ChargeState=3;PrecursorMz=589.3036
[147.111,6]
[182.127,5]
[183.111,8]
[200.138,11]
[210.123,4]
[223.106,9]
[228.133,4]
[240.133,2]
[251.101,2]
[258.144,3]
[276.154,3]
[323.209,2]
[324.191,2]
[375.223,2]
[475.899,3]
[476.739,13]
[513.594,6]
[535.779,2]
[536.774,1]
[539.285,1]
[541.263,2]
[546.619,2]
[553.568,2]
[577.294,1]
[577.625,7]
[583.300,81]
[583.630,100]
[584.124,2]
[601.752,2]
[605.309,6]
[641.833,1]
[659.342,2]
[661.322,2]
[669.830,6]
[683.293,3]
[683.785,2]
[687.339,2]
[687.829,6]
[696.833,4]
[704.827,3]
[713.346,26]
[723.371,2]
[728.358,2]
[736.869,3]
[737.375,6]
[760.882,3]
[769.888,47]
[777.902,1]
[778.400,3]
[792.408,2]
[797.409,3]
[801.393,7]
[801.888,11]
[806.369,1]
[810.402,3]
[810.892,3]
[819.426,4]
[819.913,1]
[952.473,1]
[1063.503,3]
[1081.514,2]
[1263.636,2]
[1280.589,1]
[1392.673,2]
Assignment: QVLSEKEYREEVEK (99%)
PTMs: none | Molecular formula: C76H124N20O28 | Calculated monoisotopic mass: 1764.8894 Da | Error: -0.2 ppm | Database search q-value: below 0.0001 | Order not fixed by the main ion series: Y8-E11
What each peak is:
[147.111,6] "y1"
[182.127,5] "?"
[183.111,8] "?"
[200.138,11] "a2"
[210.123,4] "b2-H2O"
[223.106,9] "?"
[228.133,4] "b2"
[240.133,2] "?"
[251.101,2] "?"
[258.144,3] "y2-H2O"
[276.154,3] "y2"
[323.209,2] "b3-H2O"
[324.191,2] "b3-NH3"
[375.223,2] "y3"
[475.899,3] "y11(3+)"
[476.739,13] "y7(2+)"
[513.594,6] "y12(3+)"
[535.779,2] "?"
[536.774,1] "?"
[539.285,1] "b5-H2O"
[541.263,2] "y8(2+)"
[546.619,2] "y13(3+)"
[553.568,2] "?"
[577.294,1] "?"
[577.625,7] "?"
[583.300,81] "precursor-H2O(3+)"
[583.630,100] "precursor-NH3(3+)"
[584.124,2] "?"
[601.752,2] "?"
[605.309,6] "y9(2+)"
[641.833,1] "?"
[659.342,2] "?"
[661.322,2] "y10-NH3(2+)"
[669.830,6] "y10(2+)"
[683.293,3] "?"
[683.785,2] "?"
[687.339,2] "b11-H2O(2+)"
[687.829,6] "b11-NH3(2+)"
[696.833,4] "?"
[704.827,3] "y11-NH3(2+)"
[713.346,26] "y11(2+)"
[723.371,2] "?"
[728.358,2] "?"
[736.869,3] "b12-H2O(2+)"
[737.375,6] "?"
[760.882,3] "y12-H2O(2+)"
[769.888,47] "y12(2+)"
[777.902,1] "?"
[778.400,3] "?"
[792.408,2] "?"
[797.409,3] "b7-NH3"
[801.393,7] "b13-H2O(2+)"
[801.888,11] "b13-NH3(2+)"
[806.369,1] "?"
[810.402,3] "b13(2+)"
[810.892,3] "?"
[819.426,4] "y13(2+)"
[819.913,1] "?"
[952.473,1] "y7"
[1063.503,3] "y8-H2O"
[1081.514,2] "y8"
[1263.636,2] "?"
[1280.589,1] "?"
[1392.673,2] "?"

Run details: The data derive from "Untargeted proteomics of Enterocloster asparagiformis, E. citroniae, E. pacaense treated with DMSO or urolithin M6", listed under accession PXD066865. Experimental condition: material: cell lysate; treatment: vehicle (DMSO); time: 4 h. Enzyme used for proteolysis: trypsin. Data acquired on Orbitrap Fusion.